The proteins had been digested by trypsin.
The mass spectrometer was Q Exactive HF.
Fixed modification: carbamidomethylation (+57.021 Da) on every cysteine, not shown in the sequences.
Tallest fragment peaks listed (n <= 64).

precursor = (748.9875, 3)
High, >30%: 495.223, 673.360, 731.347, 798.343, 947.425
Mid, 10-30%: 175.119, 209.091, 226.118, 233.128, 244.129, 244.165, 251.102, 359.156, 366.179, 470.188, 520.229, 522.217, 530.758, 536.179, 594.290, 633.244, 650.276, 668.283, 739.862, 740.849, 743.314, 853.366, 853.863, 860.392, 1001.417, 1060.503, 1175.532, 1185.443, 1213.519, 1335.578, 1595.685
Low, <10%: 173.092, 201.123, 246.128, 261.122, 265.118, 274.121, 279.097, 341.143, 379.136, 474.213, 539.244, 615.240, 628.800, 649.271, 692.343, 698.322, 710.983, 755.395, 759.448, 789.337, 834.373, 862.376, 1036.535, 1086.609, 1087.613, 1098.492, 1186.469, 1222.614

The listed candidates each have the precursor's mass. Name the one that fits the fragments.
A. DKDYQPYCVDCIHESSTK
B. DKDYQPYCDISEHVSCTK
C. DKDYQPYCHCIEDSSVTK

B, namely DKDYQPYCDISEHVSCTK.

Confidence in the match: confident
Matched peaks: 495.223 is y4, 594.290 is y5, 731.347 is y6, 366.179 is y6^2, 860.392 is y7, 947.425 is y8, 474.213 is y8^2, 1060.503 is y9, 530.758 is y9^2, 1175.532 is y10, 1335.578 is y11, 668.283 is y11^2, 1595.685 is y13, 798.343 is y13^2, 862.376 is y14^2, 1001.417 is y16^2, 244.129 is b2, 359.156 is b3, 522.217 is b4, 650.276 is b5, 1185.443 is b9, 789.337 is y13-H2O^2, 853.366 is y14-H2O^2, 853.863 is y14-NH3^2, 226.118 is b2-H2O, 341.143 is b3-H2O, 633.244 is b5-NH3, 743.314 is precursor-NH3^3, 201.123 is int(IS), 233.128 is int(PY-CO), 251.102 is int(DY-CO), 261.122 is int(PY), 279.097 is int(DY), 536.179 is int(PYCD)